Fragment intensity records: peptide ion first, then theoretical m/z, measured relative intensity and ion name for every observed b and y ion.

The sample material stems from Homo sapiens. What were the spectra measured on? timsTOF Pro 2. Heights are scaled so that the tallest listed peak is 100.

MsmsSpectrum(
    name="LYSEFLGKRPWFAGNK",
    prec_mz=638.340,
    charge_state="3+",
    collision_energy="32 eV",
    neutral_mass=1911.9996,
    mass=np.array([277.155,389.214,410.211,488.262,547.803,552.309,580.820,637.362,710.896,722.362,762.904,775.417,818.933,819.415,883.954,900.465,1160.632,1273.716]),
    abundance=np.array([42,94,44,47,54,48,54,67,67,19,44,46,100,21,28,50,4,7]),
    ion=["b2","y4","y7 2+","y8 2+","b9 2+","y9 2+","y10 2+","y11 2+","y12 2+","y6","b12 2+","y13 2+","y14 2+","y7","b15 2+","y15 2+","y10","y11"]
)

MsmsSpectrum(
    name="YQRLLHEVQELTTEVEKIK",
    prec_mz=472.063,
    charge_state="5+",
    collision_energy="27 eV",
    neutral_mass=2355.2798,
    mass=np.array([388.292,406.232,423.750,448.230,470.754,474.274,517.334,520.288,530.816,561.314,584.317,616.403,648.838,674.398,745.445,773.422,811.457,846.493,940.500,947.541,1039.568]),
    abundance=np.array([38,61,44,34,57,50,26,50,47,25,47,100,42,50,25,28,26,34,35,31,9]),
    ion=["y3","b6 2+","y7 2+","b3","b7 2+","y8 2+","y4","b8 2+","y9 2+","b4","b9 2+","y5","b10 2+","b5","y6","y13 2+","b6","y7","b7","y8","b8"]
)

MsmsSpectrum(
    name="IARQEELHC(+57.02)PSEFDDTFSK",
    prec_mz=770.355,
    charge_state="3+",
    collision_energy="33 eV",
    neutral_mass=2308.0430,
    mass=np.array([666.774,727.373,840.457,914.402,1137.547,1172.511,1332.541]),
    abundance=np.array([84,100,63,52,11,56,72]),
    ion=["y11 2+","b6","b7","b15 2+","b9","y10","y11"]
)

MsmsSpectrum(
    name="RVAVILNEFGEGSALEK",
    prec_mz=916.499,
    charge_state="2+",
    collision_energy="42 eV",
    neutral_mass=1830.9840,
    mass=np.array([276.155,327.214,539.366,790.394,895.536,937.463,1228.668]),
    abundance=np.array([100,90,45,54,100,61,48]),
    ion=["y2","b3","b5","y8","b8","y9","b11"]
)

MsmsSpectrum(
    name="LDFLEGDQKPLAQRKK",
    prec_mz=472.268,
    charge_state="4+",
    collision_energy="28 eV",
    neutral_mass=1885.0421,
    mass=np.array([275.208,376.187,420.774,431.309,484.822,548.851,559.367,572.288,618.313,630.405,634.875,699.397,743.489,755.939,806.428,840.541,968.636,1143.568]),
    abundance=np.array([30,41,40,16,23,30,22,34,9,26,55,32,18,68,21,100,25,7]),
    ion=["y2","b3","y7 2+","y3","y8 2+","y9 2+","y4","b10 2+","b5","y5","y11 2+","y12 2+","y6","y13 2+","b14 2+","y7","y8","b10"]
)